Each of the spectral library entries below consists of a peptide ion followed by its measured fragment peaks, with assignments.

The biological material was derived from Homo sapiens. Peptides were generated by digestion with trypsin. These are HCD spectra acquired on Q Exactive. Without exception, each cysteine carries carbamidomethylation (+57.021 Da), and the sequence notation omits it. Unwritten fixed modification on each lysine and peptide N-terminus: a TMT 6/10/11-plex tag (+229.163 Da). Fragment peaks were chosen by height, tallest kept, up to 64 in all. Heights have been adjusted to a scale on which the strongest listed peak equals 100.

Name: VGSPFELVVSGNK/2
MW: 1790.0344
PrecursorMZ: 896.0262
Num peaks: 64
120.081 7 immonium F
136.076 8
138.055 4
173.056 4
173.150 4
175.119 4
175.157 4
183.113 3
186.153 4
188.160 7
195.076 5
213.087 3
230.170 100 whole tag
245.129 3 internal PF
248.181 10
250.119 4
259.093 4
277.119 3 internal FE
301.244 17 a1
329.239 18 b1
339.235 4
367.229 10
374.171 7 internal PFE
376.276 23 y1
386.260 11 b2
433.298 4
444.266 8
445.296 14 a3
447.313 11
466.297 6
473.293 28 b3
487.255 6 internal PFEL
490.319 5 y2
547.341 15 y3
548.361 3
580.367 3
631.399 4
634.373 24 y4
689.417 6 a5
697.408 3
717.414 7 b5
733.441 19 y5
806.446 4
818.463 6 a6
825.472 4
832.509 10 y6
846.457 17 b6
859.502 3
887.023 4 prec-H2O²⁺
931.552 4 a7
935.989 3
945.591 7 y7
959.541 17 b7
977.153 4
1030.620 3 a8
1043.043 3
1058.609 18 b8
1074.638 4 y8
1157.677 7 b9
1318.752 11 y10
1347.719 4
1462.813 5 y12
1632.917 4
1633.925 10
Match confidence: very high

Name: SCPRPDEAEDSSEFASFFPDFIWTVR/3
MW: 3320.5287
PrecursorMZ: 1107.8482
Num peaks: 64
120.081 51 immonium F
159.092 10 immonium W
175.119 28 y1
213.088 28 internal PD
230.171 13 whole tag
235.108 5 internal SF
288.134 6 internal WT
306.146 5 internal FAS
317.203 6 b1
342.129 5 internal PDE
360.156 34 internal FPD
365.698 7 b4²⁺
375.236 7 y3
435.745 7
445.246 5
471.737 76 b6²⁺
477.235 6 b2
536.258 12 b7²⁺
544.291 10 y4-NH3
561.316 17 y4
591.315 5
636.300 17 b9²⁺
645.807 5
657.821 10
674.399 7 y5
693.813 91 b10²⁺
713.359 28 b4-NH3
737.331 16 b11²⁺
742.359 5
766.845 16
780.843 19 b12²⁺
821.469 83 y6
822.359 5
831.370 51
836.361 14 b13-H2O²⁺
845.367 89 b13²⁺
904.904 15
910.396 5 b14-NH3²⁺
918.903 37 b14²⁺
936.494 17 y7
942.470 26 b6
954.418 17 b15²⁺
954.921 25 b15²⁺ M+1
988.930 45 b16-H2O²⁺
997.935 19 b16²⁺
1033.549 100 y8
1057.473 5
1062.463 6 b17-H2O²⁺
1144.995 6 b18²⁺
1180.616 32 y9
1271.591 6 b9
1327.691 19 y10
1386.616 11 b10
1414.728 31 y11
1485.760 27 y12
1582.702 5
1584.217 11
1632.827 11 y13
1661.711 6
1689.722 13 b13
1936.940 12
2832.045 21
2832.585 10
3191.486 5
Match confidence: very high

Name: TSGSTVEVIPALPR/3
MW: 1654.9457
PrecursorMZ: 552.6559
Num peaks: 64
120.081 15
136.076 6
141.102 8 internal PA-CO
158.092 6 y1-NH3
169.097 27 internal PA
175.119 20 y1
188.160 5
201.124 10 internal TV
212.140 8
229.118 11 internal VE
230.170 63 whole tag
248.181 75
255.145 46 y2-NH3
272.171 19 y2
277.176 25 y5²⁺
282.181 13 internal IPA
287.192 6
301.207 7
314.169 10
315.259 5
331.218 9 b1
343.254 17
349.706 7
365.238 8
368.229 9 y3-NH3
372.707 7
376.275 65
385.257 8 y3
418.250 8 b2
456.292 22 y4
456.338 20
475.271 11 b3
475.345 9
505.317 9
532.366 49
536.318 6 y5-NH3
544.292 9 b4-H2O
562.303 18 b4
569.314 5
569.423 17
572.323 5
606.366 6
619.324 6
621.811 7
635.355 15 a5
643.363 6
645.340 39 b5-H2O
645.450 6
663.351 65 b5
666.429 15 y6
696.443 11
711.456 6
724.953 26
734.423 8 a6
744.407 8 b6-H2O
762.419 40 b6
765.496 13 y7
767.499 7
863.468 12 a7
891.462 100 b7
894.540 15 y8
948.646 12
962.535 7 a8
990.530 22 b8
Match confidence: very high

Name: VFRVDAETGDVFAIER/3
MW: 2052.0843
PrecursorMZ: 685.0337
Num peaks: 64
120.081 37 immonium F
136.076 7
158.092 9 y1-NH3
159.077 5 internal TG
175.119 59 y1
215.103 5 internal VD
230.170 39 whole tag
248.181 22
269.125 7
274.103 8 internal TGD
287.135 10 y2-NH3
287.150 7
301.244 6 a1
304.162 7 y2
316.708 18 b3²⁺
329.238 14 b1
367.229 5
376.276 15
386.216 5
387.763 18
417.245 6 y3
423.755 75 b5²⁺
436.773 6
459.274 5 b6²⁺
473.247 7
476.308 9 b2
488.282 15 y4
493.333 6
509.798 11
523.795 8 b7²⁺
544.818 6
545.320 8
601.353 12
602.832 6 b9²⁺
615.382 19 b3-NH3
620.316 8
624.352 5
635.351 22 y5
650.300 6
660.344 100 b10²⁺
660.421 6
689.378 7
709.878 39 b11²⁺
714.449 6 b4-NH3
715.888 37
734.420 45 y6
769.415 7
772.428 5
780.345 8
783.412 22 b12²⁺
818.930 15 b13²⁺
829.477 29 b5-NH3
846.504 5 b5
849.447 7 y7
900.517 11 b6-NH3
906.469 18 y8
948.486 20
1007.516 21 y9
1079.496 6
1136.556 9 y10
1162.555 7
1207.596 34 y11
1319.677 14 b10
1322.620 6 y12
Match confidence: very high